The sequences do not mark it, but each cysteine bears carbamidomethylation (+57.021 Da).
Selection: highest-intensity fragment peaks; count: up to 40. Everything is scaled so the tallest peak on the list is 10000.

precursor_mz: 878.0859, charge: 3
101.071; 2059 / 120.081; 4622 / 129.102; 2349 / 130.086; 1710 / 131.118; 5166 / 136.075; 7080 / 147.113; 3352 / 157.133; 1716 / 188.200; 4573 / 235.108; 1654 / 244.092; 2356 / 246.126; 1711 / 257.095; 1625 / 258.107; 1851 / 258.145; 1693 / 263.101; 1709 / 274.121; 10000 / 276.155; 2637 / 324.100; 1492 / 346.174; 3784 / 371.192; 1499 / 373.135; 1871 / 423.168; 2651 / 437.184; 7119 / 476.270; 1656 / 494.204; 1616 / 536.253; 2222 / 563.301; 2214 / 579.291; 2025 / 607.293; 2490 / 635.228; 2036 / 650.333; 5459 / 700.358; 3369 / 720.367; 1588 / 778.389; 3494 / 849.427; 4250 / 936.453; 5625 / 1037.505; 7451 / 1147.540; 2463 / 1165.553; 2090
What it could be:
#1 LCYVALDFDQELQTSAQSSSIEK, 99%
Modifications: only the fixed ones | Error: -0.6 ppm | Measured neutral mass: 2631.236 Da | Residues whose order the peaks leave open: L1-C2, D7-L12, S20-I21
Marked peaks:
mz,ion
101.071,imm Q
120.081,imm F
129.102,y1-H2O
130.086,y1-NH3
136.075,imm Y
147.113,y1
235.108,internal-DF-CO
244.092,internal-DQ
246.126,a2
258.107,internal-QE
258.145,y2-H2O
263.101,internal-DF
274.121,b2
276.155,y2
324.100,internal-CY
371.192,internal-QEL
373.135,internal-DQE
423.168,internal-CYV
437.184,b3
476.270,y4
494.204,internal-CYVA
536.253,b4
563.301,y5
579.291,a5
607.293,b5
650.333,y6
720.367,b6
778.389,y7
849.427,y8
936.453,y9
1037.505,y10
1147.540,y11-H2O
1165.553,y11

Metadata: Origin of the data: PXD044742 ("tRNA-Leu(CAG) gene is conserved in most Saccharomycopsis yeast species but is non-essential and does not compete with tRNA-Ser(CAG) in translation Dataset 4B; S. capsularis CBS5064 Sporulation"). The sample is from Saccharomycopsis capsularis. Sample details: strain: CBS 5064; material: cells; treatment: sporulation conditions; medium: YM agar; time: 24 days at 25 °C. The protein sample was treated with trypsin for digestion. Which instrument? Q Exactive. Fragment m/z values are singly charged equivalents where a charge could be assigned, and as recorded otherwise.